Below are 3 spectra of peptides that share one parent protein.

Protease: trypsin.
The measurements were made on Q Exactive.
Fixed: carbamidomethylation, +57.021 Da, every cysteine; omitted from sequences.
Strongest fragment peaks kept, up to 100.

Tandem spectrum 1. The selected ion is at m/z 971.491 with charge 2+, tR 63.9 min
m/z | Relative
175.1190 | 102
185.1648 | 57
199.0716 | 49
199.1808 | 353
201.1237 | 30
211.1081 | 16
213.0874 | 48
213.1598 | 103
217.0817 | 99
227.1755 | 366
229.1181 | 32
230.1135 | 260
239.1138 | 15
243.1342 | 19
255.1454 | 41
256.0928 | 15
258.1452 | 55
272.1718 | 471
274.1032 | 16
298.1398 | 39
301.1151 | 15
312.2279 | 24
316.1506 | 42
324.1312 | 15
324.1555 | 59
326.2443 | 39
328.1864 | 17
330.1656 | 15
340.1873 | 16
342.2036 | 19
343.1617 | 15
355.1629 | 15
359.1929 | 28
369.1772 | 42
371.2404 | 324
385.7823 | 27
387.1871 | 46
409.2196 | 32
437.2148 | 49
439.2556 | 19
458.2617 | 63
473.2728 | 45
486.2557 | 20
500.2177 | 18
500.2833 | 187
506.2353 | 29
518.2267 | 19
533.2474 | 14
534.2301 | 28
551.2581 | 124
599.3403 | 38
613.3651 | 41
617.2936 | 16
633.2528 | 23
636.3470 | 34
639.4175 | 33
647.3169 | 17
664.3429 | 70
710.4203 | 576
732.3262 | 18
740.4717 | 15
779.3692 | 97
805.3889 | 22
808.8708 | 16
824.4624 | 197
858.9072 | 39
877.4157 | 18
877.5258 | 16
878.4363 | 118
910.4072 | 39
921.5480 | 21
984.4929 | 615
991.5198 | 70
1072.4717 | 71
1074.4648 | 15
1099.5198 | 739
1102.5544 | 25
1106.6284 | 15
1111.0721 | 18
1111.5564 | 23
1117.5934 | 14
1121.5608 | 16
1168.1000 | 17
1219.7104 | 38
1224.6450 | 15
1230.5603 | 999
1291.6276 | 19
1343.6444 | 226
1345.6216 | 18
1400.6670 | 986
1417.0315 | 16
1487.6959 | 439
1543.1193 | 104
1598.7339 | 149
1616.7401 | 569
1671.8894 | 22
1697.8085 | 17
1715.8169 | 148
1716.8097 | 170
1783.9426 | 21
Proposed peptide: LIVESGLMDCNPIEVPR
Certainty: 99%
Next best: none in contention
Fragment ions: 175.1190: y_1, 185.1648: int(IV-CO), 199.0716: int(ES-H2O), 199.1808: a_2, 201.1237: int(VE-CO), 211.1081: int(VE-H2O), 213.1598: int(IV), 217.0817: int(ES), 227.1755: b_2, 229.1181: int(VE), 243.1342: int(IE), 255.1454: y_2-NH3, 256.0928: int(ESG-H2O), 258.1452: int(SGL), 272.1718: y_2, 274.1032: int(ESG), 298.1398: int(VES-H2O), 316.1506: int(VES), 326.2443: b_3, 340.1873: int(PIE), 342.2036: int(IVE), 371.2404: y_3, 387.1871: int(ESGL), 439.2556: int(PIEV), 500.2833: y_4, 599.3403: b_6, 613.3651: y_5, 710.4203: y_6, 808.8708: y_14^2, 824.4624: y_7, 984.4929: y_8, 1099.5198: y_9, 1230.5603: y_10, 1343.6444: y_11, 1400.6670: y_12, 1487.6959: y_13, 1598.7339: y_14-H2O, 1616.7401: y_14, 1697.8085: y_15-H2O, 1715.8169: y_15, 1716.8097: y_15 M+1

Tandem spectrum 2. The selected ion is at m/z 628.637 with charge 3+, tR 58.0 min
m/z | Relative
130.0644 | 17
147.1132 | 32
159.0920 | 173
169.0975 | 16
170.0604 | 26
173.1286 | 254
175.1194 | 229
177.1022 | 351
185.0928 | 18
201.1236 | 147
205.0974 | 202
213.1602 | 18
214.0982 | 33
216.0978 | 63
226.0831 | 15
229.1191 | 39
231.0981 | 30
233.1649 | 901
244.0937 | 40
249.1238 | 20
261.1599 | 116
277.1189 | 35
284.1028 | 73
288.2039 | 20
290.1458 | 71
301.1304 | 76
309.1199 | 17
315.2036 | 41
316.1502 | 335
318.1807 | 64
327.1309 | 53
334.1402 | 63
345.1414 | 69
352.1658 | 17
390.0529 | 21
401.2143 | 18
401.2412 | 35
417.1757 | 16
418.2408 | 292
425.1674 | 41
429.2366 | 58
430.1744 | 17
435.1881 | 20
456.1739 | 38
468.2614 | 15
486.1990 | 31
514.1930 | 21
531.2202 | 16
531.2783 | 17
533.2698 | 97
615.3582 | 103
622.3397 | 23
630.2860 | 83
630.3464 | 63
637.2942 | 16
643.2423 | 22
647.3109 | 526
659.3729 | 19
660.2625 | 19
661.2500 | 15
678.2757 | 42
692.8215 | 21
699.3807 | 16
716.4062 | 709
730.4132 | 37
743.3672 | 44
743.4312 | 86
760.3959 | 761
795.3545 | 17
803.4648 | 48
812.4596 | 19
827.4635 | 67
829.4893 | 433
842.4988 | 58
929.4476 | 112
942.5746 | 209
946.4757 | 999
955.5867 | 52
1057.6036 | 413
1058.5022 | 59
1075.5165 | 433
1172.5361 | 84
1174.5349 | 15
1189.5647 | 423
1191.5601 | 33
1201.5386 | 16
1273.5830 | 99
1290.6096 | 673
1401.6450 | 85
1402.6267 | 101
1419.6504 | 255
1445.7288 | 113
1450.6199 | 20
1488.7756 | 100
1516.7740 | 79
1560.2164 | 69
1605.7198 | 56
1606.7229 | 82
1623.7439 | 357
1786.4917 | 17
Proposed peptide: FIGFETNEWLNDKDR
Certainty: 99%
Next best: none in contention
Fragment ions: 159.0920: imm(W), 175.1194: y_1, 177.1022: int(GF-CO), 205.0974: int(GF), 216.0978: int(TN), 226.0831: int(NE-H2O), 231.0981: int(ET), 233.1649: a_2, 244.0937: int(NE), 249.1238: int(FE-CO), 261.1599: b_2, 277.1189: int(FE), 290.1458: y_2, 318.1807: b_3, 327.1309: int(ETN-H2O), 334.1402: int(GFE), 345.1414: int(ETN), 401.2143: y_3-NH3, 418.2408: y_3, 430.1744: int(NEW), 435.1881: int(GFET), 531.2202: int(TNEW), 533.2698: y_4, 630.2860: y_5-NH3, 637.2942: y_10-NH3^2, 647.3109: y_5, 743.3672: y_6-NH3, 760.3959: y_6, 929.4476: y_7-NH3, 946.4757: y_7, 1075.5165: y_8, 1172.5361: y_9-NH3, 1189.5647: y_9, 1273.5830: y_10-NH3, 1290.6096: y_10, 1401.6450: y_11-H2O, 1402.6267: y_11-NH3, 1419.6504: y_11, 1605.7198: y_13-H2O, 1606.7229: y_13-NH3, 1623.7439: y_13
Probably co-isolated: SLDLITNNVLR/2 at m/z 629.36, with 201.1236: b_2, 288.2039: y_2, 316.1502: b_3, 429.2366: b_4, 615.3582: y_5, 716.4062: y_6, 829.4893: y_7, 942.5746: y_8, 1057.6036: y_9

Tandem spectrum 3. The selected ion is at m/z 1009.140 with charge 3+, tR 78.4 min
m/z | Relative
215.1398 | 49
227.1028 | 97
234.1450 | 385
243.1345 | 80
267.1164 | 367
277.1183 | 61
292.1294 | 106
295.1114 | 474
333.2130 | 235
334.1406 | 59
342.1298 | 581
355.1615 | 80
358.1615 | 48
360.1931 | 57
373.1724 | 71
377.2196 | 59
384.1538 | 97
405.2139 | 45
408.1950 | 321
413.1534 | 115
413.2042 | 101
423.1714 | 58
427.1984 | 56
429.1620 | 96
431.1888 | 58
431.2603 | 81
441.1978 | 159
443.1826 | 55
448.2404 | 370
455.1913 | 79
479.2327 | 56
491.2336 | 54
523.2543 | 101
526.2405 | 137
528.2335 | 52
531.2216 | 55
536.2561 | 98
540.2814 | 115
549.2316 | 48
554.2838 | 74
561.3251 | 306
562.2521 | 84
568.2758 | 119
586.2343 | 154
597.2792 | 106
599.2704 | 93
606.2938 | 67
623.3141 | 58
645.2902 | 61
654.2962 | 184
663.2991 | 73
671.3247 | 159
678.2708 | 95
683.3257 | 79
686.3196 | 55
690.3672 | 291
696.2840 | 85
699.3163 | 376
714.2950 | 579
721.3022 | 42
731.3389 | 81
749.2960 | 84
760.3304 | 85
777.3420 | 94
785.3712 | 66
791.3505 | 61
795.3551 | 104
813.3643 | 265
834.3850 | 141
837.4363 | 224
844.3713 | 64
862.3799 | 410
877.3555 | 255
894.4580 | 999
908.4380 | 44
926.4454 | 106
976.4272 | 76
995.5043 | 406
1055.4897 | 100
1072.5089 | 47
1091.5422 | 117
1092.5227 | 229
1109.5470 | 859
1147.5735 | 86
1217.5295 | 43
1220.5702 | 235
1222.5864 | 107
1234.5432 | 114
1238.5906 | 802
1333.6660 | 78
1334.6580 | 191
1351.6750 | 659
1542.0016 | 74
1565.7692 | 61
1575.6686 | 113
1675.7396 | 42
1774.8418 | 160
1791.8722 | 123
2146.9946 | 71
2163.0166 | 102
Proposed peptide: MYLAGYYPTSSPEDVLENTGFELDVSK
Certainty: 99%
Next best: none in contention
Fragment ions: 215.1398: int(LE-CO), 227.1028: int(PE), 234.1450: y_2, 243.1345: int(LE), 267.1164: a_2, 277.1183: int(FE), 292.1294: int(AGY), 295.1114: b_2, 333.2130: y_3, 334.1406: int(GFE), 342.1298: int(PED), 358.1615: int(ELD), 373.1724: int(PTSS), 384.1538: int(GYY), 405.2139: int(YLAG), 408.1950: b_3, 429.1620: int(SPED), 441.1978: int(PEDV), 448.2404: y_4, 455.1913: int(AGYY), 479.2327: b_4, 536.2561: b_5, 554.2838: int(PEDVL), 561.3251: y_5, 599.2704: int(PTSSPE), 671.3247: a_6, 683.3257: int(PEDVLE), 690.3672: y_6, 699.3163: b_6, 834.3850: a_7, 837.4363: y_7, 844.3713: b_7-H2O, 862.3799: b_7, 894.4580: y_8, 995.5043: y_9, 1091.5422: y_10-H2O, 1092.5227: y_10-NH3, 1109.5470: y_10, 1220.5702: y_11-H2O, 1234.5432: b_11, 1238.5906: y_11, 1333.6660: y_12-H2O, 1334.6580: y_12-NH3, 1351.6750: y_12, 1565.7692: y_14, 1575.6686: b_14, 1774.8418: y_16-NH3, 1791.8722: y_16, 2146.9946: y_20-NH3

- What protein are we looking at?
  CoA-transferase subunit beta (gctB, A0A0B7GUQ3, Treponema phagedenis).

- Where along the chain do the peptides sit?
  LIVESGLMDCNPIEVPR (51-67), FIGFETNEWLNDKDR (87-101), MYLAGYYPTSSPEDVLENTGFELDVSK (207-233).

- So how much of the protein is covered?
  The peptides cover 59 of the 266 residues, i.e. 22%.